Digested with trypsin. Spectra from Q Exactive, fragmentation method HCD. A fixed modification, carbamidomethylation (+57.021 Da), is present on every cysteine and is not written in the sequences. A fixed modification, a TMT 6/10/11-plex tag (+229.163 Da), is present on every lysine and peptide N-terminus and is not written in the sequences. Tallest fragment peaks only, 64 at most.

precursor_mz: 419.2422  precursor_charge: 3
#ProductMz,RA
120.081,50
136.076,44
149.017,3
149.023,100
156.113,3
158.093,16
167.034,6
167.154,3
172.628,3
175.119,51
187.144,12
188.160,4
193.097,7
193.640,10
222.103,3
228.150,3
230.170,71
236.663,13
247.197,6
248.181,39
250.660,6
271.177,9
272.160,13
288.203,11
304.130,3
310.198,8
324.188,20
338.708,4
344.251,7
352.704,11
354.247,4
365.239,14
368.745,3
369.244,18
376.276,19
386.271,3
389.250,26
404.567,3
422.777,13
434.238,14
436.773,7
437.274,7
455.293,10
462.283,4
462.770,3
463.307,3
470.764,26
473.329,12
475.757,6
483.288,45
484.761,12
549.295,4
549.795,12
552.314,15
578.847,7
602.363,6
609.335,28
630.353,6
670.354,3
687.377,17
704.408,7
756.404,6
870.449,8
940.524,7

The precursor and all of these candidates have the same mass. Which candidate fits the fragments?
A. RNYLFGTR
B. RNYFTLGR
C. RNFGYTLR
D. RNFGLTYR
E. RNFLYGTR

Candidate C.

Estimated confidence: very high
Peak assignments:
  120.081 immonium F
  136.076 immonium Y
  158.093 y_1-NH3
  175.119 y_1
  193.640 b_1++
  230.170 intact tag
  250.660 b_2++
  271.177 y_2-NH3
  288.203 y_2
  352.704 b_4++
  386.271 b_1
  389.250 y_3
  434.238 b_5++
  475.757 b_6-H2O++
  483.288 b_2-NH3
  484.761 b_6++
  552.314 y_4
  609.335 y_5
  630.353 b_3-NH3
  687.377 b_4-NH3
  704.408 b_4
  756.404 y_6
  870.449 y_7